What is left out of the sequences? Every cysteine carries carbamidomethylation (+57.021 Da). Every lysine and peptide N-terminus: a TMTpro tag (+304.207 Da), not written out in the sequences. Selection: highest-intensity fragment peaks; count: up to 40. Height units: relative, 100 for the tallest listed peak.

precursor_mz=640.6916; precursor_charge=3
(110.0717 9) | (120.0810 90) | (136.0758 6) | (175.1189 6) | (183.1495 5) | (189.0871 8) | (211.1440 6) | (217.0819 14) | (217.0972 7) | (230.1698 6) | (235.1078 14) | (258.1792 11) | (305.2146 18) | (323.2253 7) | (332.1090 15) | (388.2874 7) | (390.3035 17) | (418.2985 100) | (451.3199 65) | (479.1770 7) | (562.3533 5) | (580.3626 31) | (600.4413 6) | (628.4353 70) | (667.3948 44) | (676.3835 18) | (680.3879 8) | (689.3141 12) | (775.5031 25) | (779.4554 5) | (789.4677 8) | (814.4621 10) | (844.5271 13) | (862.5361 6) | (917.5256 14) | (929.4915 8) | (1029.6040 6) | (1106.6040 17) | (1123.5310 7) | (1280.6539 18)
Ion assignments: y1 at 451.3199, y2 at 580.3626, y3 at 667.3948, y4 at 814.4621, y5 at 929.4915, b1 at 418.2985, b3 at 628.4353, b4 at 775.5031, b5 at 862.5361, b7 at 1106.6040, y2-H2O at 562.3533, b5-H2O at 844.5271, a1 at 390.3035, a3 at 600.4413, int. PL-CO at 183.1495, int. SE-CO at 189.0871, int. PL at 211.1440, int. SE at 217.0819, int. FS-H2O at 217.0972, int. FS at 235.1078, int. SED at 332.1090, int. FSED at 479.1770, int. PLFSED at 689.3141, imm. F at 120.0810, intact tag at 305.2146
Best candidate: IPLFSEDFSEK (0.99)
Theoretical neutral mass: 1919.0537 Da | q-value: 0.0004 | Protein: Zinc phosphodiesterase ELAC protein 2 (ELAC2, A0A9F2R1Z6) | Position in protein: 723-733 | Observed mass: 1919.053 Da

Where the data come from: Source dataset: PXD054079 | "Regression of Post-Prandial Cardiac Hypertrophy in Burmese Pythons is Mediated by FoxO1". The specimen is from Python bivittatus. Conditions of this sample: material: heart ventricle tissue; mixed: pooled feeding timepoints (TMT multiplex). The digestion used trypsin. Recorded on Q Exactive HF-X. Note that fragments of known charge are reported as if singly charged.